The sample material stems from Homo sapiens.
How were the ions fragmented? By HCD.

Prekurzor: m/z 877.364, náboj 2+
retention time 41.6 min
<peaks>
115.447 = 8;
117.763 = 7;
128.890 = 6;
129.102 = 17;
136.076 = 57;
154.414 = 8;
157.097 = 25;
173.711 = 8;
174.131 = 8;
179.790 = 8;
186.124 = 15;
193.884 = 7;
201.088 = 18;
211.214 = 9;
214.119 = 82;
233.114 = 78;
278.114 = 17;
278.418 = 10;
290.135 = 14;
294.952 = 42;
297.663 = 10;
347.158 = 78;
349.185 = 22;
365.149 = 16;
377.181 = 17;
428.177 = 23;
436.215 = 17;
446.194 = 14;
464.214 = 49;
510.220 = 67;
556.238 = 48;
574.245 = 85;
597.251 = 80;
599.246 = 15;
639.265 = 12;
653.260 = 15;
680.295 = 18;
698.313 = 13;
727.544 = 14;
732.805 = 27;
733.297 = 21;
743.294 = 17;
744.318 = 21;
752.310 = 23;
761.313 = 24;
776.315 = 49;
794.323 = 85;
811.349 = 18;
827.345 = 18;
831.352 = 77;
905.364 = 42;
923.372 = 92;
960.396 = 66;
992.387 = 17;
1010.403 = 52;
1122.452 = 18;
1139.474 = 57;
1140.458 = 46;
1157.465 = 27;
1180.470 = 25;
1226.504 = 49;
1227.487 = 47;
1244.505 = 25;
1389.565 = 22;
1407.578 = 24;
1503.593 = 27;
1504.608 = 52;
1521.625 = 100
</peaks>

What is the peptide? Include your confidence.
#1 AESGTQGYESFSYGGVD (99%)

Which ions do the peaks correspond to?
129.102 [int. GV-CO], 136.076 [imm(Y)], 157.097 [int. GV], 201.088 [b2+], 214.119 [int. GGV], 233.114 [y2+], 278.114 [int. YGG], 290.135 [y3+], 347.158 [y4+], 365.149 [int. SYGG], 377.181 [int. YGGV], 428.177 [b5-H2O+], 446.194 [b5+], 510.220 [y5+], 556.238 [b6-H2O+], 574.245 [b6+], 597.251 [y6+], 744.318 [y7+], 776.315 [b8-H2O+], 794.323 [b8+], 831.352 [y8+], 905.364 [b9-H2O+], 923.372 [b9+], 960.396 [y9+], 992.387 [b10-H2O+], 1010.403 [b10+], 1139.474 [b11-H2O+], 1140.458 [b11-NH3+], 1157.465 [b11+], 1180.470 [y11+], 1226.504 [b12-H2O+], 1227.487 [b12-NH3+], 1244.505 [b12+], 1389.565 [b13-H2O+], 1407.578 [b13+], 1503.593 [b15-H2O+], 1504.608 [b15-NH3+], 1521.625 [b15+]

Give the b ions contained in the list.
b2, b5, b6, b8, b9, b10, b11, b12, b13 and b15.

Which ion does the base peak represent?
m/z 1521.625 represents b15+, namely the first 15 residues (AESGTQGYESFSYGG), charge 1+.

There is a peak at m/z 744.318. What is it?
The peak at m/z 744.318 belongs to y7+, i.e. the last 7 residues (FSYGGVD), charge 1+.